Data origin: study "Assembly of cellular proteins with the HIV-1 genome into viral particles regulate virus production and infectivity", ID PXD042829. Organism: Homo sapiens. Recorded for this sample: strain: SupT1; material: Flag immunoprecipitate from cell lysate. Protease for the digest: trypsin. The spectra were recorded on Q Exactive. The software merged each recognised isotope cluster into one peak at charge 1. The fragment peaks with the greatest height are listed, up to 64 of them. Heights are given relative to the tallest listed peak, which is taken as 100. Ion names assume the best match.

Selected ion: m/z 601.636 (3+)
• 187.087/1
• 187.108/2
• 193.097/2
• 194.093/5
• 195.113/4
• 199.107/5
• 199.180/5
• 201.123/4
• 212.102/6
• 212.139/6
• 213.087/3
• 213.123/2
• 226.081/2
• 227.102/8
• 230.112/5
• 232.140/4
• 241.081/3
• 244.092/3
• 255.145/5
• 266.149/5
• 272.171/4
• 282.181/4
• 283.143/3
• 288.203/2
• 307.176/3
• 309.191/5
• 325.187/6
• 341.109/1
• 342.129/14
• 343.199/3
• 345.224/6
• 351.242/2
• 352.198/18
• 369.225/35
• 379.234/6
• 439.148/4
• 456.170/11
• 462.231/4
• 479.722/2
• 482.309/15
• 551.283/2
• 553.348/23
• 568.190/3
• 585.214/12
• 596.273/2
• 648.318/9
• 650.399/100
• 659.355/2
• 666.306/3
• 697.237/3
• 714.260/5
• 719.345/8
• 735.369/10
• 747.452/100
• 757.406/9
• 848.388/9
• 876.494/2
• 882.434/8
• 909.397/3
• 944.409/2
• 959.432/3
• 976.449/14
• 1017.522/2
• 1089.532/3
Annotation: 272.171 = y2 | 369.225 = y3 | 482.309 = y4 | 553.348 = y5 | 650.399 = y6 | 747.452 = y7 | 876.494 = y8 | 230.112 = b2 | 343.199 = b3 | 255.145 = y2-NH3 | 352.198 = y3-NH3 | 212.102 = b2-H2O | 213.087 = b2-NH3 | 325.187 = b3-H2O | 551.283 = b5-H2O | 666.306 = b6-H2O | 909.397 = b8-H2O | 195.113 = int PP | 199.107 = int PE-CO | 226.081 = int NE-H2O | 227.102 = int PE | 244.092 = int NE | 266.149 = int PPA | 282.181 = int PAL | 342.129 = int PED | 379.234 = int PPAL | 456.170 = int PEDN | 585.214 = int PEDNE | 714.260 = int PEDNEE
Call: QTLPEDNEEPPALPPR
Assignment confidence: very high
Runners-up: none found
Modifications: none
Molecular formula: C78H123N21O28
Monoisotopic mass: 1801.8846 Da
Backbone bonds with an ion: 9 of 15
From protein: Hematopoietic lineage cell-specific protein (HCLS1, P14317)
Location: 332-347
Protein's organism: Homo sapiens
Residues the ladder does not order: Q1-T2, P4-E8, P15-R16